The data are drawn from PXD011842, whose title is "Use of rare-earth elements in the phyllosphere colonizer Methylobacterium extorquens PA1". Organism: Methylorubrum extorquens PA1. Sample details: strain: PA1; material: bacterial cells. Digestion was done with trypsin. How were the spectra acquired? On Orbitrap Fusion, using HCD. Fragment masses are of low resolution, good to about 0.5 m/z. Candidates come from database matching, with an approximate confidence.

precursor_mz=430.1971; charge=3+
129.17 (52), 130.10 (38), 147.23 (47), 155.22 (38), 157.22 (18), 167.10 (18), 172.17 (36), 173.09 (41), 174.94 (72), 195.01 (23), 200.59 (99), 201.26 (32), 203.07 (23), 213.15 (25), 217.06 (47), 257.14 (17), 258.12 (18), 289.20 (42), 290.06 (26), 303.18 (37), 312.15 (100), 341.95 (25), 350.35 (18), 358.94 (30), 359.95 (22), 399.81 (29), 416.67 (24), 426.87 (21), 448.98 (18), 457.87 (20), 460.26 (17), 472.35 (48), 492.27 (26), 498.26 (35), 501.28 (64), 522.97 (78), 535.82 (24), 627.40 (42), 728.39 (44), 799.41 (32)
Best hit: LSSSDATEADHR (99%)
Modifications: none
Formula: C50H81N17O23
Precursor mass error: +0.3 ppm
Share of listed intensity explained: 36%
Backbone bonds with an ion: 9 of 11
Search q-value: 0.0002
Residues whose order the peaks leave open: L1-S2, A9-D10
Peaks accounted for: 312.15: y2+, 174.94: y1+, 501.28: y9++, 728.39: y6+, 627.40: y5+, 173.09: a2+, 498.26: y4+, 201.26: b2+, 799.41: y7+, 492.27: y9-H2O++, 535.82: y10-H2O++, 457.87: y8++